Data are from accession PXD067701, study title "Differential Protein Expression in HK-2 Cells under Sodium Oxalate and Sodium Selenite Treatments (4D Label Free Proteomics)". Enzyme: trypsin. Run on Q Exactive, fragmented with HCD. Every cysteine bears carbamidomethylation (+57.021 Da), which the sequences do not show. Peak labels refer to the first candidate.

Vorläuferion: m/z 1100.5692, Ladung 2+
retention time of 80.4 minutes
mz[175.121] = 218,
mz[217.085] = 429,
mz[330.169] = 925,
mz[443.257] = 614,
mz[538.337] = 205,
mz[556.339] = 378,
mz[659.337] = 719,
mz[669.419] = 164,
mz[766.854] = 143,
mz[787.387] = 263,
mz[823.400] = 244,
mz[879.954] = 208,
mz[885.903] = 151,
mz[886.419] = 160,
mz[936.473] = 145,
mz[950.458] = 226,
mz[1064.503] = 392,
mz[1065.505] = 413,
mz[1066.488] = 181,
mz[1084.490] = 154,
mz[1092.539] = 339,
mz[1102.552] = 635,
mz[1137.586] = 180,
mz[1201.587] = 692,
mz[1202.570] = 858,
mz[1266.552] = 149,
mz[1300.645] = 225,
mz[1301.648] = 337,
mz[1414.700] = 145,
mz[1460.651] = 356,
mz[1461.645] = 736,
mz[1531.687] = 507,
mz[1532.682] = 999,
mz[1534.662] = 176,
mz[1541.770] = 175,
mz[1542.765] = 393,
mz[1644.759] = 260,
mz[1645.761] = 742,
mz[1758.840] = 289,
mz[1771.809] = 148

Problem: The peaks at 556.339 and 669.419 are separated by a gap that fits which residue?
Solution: It works out to 113.080, which fits leucine or isoleucine (L/I) (residue mass 113.084).

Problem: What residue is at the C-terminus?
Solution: Arginine (R).

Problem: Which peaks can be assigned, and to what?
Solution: 175.121 y1 | 217.085 b2 | 330.169 b3 | 443.257 b4 | 538.337 b5-H2O | 556.339 b5 | 659.337 y5 | 669.419 b6 | 787.387 y6 | 950.458 y7 | 1064.503 y8 | 1065.505 y8 13C | 1201.587 y9 | 1300.645 y10 | 1301.648 y10 13C | 1460.651 y11 | 1531.687 y12 | 1541.770 b13 | 1644.759 y13

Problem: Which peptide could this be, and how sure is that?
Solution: SQ[Deamidated]LLLLACVHNYQPCVQR - almost certain, 98%

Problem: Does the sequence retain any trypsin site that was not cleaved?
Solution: Missed cleavages: none.